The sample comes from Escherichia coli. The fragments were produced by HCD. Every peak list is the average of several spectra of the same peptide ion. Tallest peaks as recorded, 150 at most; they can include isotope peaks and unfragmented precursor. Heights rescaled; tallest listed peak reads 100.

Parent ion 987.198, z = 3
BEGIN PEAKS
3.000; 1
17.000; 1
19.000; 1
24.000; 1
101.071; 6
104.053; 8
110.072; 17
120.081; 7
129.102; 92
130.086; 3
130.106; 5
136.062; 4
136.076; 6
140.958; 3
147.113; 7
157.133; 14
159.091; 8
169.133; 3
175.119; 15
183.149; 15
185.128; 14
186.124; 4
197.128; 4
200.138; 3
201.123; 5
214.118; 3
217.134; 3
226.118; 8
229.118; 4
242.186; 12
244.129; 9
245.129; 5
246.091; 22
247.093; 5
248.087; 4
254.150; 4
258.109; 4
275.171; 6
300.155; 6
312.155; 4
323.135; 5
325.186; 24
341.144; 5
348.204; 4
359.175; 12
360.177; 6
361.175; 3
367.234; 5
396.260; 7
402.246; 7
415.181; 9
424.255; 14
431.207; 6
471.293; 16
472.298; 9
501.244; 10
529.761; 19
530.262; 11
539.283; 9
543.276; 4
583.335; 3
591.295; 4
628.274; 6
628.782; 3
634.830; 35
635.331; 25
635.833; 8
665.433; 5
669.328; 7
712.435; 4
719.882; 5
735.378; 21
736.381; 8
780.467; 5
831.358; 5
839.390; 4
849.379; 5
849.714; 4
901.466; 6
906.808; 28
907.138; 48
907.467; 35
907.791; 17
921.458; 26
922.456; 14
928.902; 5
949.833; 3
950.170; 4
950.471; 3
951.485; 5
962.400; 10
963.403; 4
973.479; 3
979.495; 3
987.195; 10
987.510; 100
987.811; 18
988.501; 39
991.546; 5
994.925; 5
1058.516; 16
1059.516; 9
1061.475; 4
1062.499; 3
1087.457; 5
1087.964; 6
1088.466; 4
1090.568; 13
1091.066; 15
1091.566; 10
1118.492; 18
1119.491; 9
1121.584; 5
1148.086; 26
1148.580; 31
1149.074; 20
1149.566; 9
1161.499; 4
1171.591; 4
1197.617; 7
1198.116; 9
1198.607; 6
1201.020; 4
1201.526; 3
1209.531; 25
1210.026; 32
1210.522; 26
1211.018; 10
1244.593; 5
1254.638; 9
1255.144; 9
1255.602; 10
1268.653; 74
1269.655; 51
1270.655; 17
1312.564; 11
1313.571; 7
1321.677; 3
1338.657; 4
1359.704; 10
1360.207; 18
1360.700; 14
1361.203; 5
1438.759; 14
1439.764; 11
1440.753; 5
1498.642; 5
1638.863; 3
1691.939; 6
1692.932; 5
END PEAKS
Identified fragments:
Imm-Q 101.07
Imm-H 110.07
Imm-F 120.08
Imm-W 159.09
y1 175.12
b2 242.19
b5-NH3^2+ 275.17
int(PLN) 325.19
int(PIH) 348.20
int(VGIP) 367.23
y4 402.25
int(PLNV) 424.26
y9^2+ 529.76
y9^2+ iso1 530.26
int(PLNVN[Deamidated]) 539.28
int(PIHWG) 591.30
y11^2+ 634.83
y11^2+ iso1 635.33
y11^2+ iso2 635.83
b6 665.43
y13^2+ 719.88
y7 735.38
y7 iso1 736.38
b7 780.47
y25^3+ 906.81
y25^3+ iso1 907.14
y25^3+ iso2 907.47
y25^3+ iso3 907.79
y8 921.46
y8 iso1 922.46
precursor^3+ 987.20
y9 1058.52
y9 iso1 1059.52
y20^2+ 1090.57
y20^2+ iso1 1091.07
y20^2+ iso2 1091.57
y21^2+ 1148.09
y21^2+ iso1 1148.58
y21^2+ iso2 1149.07
y21^2+ iso3 1149.57
y10 1171.59
y22^2+ 1197.62
y22^2+ iso1 1198.12
y22^2+ iso2 1198.61
y23^2+ 1254.64
y23^2+ iso1 1255.14
y11 1268.65
y11 iso1 1269.66
y11 iso2 1270.66
y25^2+ 1359.70
y25^2+ iso1 1360.21
y25^2+ iso2 1360.70
y25^2+ iso3 1361.20
y13 1438.76
y13 iso1 1439.76
y13 iso2 1440.75
y15 1638.86
b16 1691.94
b16 iso1 1692.93
Sequences that fit:
1. LKPLNVN[Deamidated]GQQVETVGIPIHWGFEGVAR - 99%
Chemical formula: C135H211N37O38; Calculated monoisotopic mass: 2958.5716 Da; Explained intensity: 52%; Bond coverage: 14 of 26; From protein: Formate dehydrogenase, nitrate-inducible, major subunit (fdnG, P24183); Residues: 957-983; Residues the ladder does not order: L1-K2, P3-L4, G8-E12, T13-V14, G15-I16, G21-E23, G24-A26